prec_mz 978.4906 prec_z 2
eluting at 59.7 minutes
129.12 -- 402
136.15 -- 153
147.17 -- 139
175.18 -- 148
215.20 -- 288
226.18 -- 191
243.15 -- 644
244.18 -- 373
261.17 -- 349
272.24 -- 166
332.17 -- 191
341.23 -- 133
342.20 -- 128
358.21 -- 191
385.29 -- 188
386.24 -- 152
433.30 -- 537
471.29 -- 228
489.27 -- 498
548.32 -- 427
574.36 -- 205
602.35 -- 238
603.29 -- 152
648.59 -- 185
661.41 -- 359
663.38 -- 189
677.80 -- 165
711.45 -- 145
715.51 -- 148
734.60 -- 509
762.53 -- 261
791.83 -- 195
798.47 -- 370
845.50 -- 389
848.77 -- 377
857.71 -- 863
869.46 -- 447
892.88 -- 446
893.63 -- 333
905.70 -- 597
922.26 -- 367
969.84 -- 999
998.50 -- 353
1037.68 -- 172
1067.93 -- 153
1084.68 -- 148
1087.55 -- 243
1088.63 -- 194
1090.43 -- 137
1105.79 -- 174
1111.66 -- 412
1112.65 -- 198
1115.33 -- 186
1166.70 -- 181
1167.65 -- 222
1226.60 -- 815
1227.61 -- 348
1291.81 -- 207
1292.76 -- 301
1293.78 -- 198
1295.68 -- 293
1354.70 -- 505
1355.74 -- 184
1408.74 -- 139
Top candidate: LEMDLKDLEAHIDTANK
Estimated confidence: 0.99
Modifications: none | Formula: C83H138N22O30S | Calculated mass: 1954.9670 Da | Share of listed intensity explained: 70% | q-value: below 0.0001 | From protein: Myosin-9 (Myh9, Q8VDD5)
Fragment matches:
129.12	y(1)-18
147.17	y(1)
215.20	a(2)
226.18	b(2)-17
243.15	b(2)
261.17	y(2)
332.17	y(3)
433.30	y(4)
471.29	b(4)-18
489.27	b(4)
548.32	y(5)
574.36	a(5)
602.35	b(5)
648.59	b(11)(2+)
661.41	y(6)
677.80	y(12)(2+)
734.60	y(13)(2+)
762.53	b(13)(2+)
798.47	y(7)
845.50	b(7)
857.71	y(15)(2+)
869.46	y(8)
905.70	b(16)(2+)
922.26	y(16)(2+)
969.84	p-18(2+)
998.50	y(9)
1087.55	b(9)
1088.63	b(9) 13C
1111.66	y(10)
1112.65	y(10) 13C
1226.60	y(11)
1227.61	y(11) 13C
1295.68	b(11)
1354.70	y(12)
1355.74	y(12) 13C
1408.74	b(12)

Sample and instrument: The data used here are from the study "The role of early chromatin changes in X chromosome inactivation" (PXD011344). Organism: Mus musculus. The sample: strain: TX1072 female embryonic stem cell line or derived clone; material: embryonic stem cell nuclear extract; extract: anti-FLAG immunoprecipitation, on-bead digest. Digested with trypsin. These are HCD spectra acquired on Orbitrap Fusion. Fragment m/z values are accurate only to about 0.5.